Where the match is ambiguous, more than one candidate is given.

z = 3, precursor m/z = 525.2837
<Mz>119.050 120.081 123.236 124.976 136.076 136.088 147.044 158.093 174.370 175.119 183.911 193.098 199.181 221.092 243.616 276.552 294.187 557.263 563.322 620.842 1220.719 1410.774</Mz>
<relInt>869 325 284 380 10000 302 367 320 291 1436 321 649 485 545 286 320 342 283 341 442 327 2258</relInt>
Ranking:
  YGLDELRYYLLR [probable]
PTMs: none; Chemical formula: C74H112N18O20; Calculated monoisotopic mass: 1572.8300 Da; Error: -0.5 ppm; Backbone bonds with an ion: 5 of 11; Protein's organism: Bacillus subtilis; Observed mass: 1572.829 Da
What each peak is: 175.119 [y1], 563.322 [y8 2+], 620.842 [y9 2+], 1410.774 [y11], 221.092 [b2], 158.093 [y1-NH3], 193.098 [a2], 136.076 [immonium Y]

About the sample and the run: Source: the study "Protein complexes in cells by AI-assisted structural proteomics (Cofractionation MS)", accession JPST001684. Organism(s): Bacillus subtilis subsp. subtilis str. 168. The sample: strain: 168. Proteins were subjected to digestion with trypsin. Acquired on Q Exactive.